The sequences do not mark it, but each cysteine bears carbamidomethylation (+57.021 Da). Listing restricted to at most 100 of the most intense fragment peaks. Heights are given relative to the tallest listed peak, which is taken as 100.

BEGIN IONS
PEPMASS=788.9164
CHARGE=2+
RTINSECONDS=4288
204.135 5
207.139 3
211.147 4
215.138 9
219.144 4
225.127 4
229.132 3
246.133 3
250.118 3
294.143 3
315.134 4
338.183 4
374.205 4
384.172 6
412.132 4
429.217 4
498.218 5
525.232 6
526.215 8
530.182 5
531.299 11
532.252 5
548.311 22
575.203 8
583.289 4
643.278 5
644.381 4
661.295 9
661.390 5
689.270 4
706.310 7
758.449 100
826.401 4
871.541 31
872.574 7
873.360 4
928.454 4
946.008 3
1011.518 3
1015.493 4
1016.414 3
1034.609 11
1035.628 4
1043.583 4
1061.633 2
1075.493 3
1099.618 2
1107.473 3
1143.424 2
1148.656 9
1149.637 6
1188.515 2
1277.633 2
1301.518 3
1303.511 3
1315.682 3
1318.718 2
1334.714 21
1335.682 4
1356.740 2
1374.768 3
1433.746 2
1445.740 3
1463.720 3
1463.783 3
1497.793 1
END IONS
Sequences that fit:
- IEGENYLPLPLYR, 99%
Modifications: none
Elemental formula: C74H113N17O21
Calculated monoisotopic mass: 1575.8297 Da
Matched intensity: 57%
Fragment ions: 215.138 [a2], 225.127 [b2-H2O], 338.183 [y2], 525.232 [b5-H2O], 526.215 [b5-NH3], 531.299 [y4-NH3], 548.311 [y4], 644.381 [y5-NH3], 689.270 [b6-NH3], 706.310 [b6], 758.449 [y6], 871.541 [y7], 1011.518 [b9-H2O], 1034.609 [y8], 1148.656 [y9], 1334.714 [y11], 1445.740 [y12-H2O]

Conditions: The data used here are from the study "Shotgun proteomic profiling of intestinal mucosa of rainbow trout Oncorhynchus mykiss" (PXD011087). The sample was obtained from Oncorhynchus mykiss. Recorded for this sample: material: posterior intestinal mucosa; treatment: Yersinia ruckeri biotype 2 (A7959-11) bath exposure; time: 3 days post exposure; extract: FASP tryptic digest. Cleavage enzyme: trypsin. Instrument of acquisition: TripleTOF 5600.